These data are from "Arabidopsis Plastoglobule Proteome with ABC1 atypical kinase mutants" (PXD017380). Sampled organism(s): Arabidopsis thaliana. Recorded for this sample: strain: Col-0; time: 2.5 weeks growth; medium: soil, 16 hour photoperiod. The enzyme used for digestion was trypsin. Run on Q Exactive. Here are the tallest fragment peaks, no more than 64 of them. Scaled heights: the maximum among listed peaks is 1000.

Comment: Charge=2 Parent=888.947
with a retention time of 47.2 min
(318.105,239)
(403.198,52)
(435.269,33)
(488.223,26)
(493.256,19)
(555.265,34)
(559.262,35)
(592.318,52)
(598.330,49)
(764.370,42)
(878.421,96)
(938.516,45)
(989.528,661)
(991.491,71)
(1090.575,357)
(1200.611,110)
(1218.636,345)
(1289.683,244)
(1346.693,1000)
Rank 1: MADIGAQTPFFYIFR, probability 99%
Modified residues: none | Calculated mass: 1775.8705 Da | Observed mass: 1775.879 Da
Ions assigned:
435.269 y3 +IFR
598.330 y4 +Y
989.528 y7 +PFF
1090.575 y8 +T
1218.636 y9 +Q
1289.683 y10 +A
1346.693 y11 +G
488.223 b5
559.262 b6 +A
1200.611 y9-H2O
555.265 int(PFFY)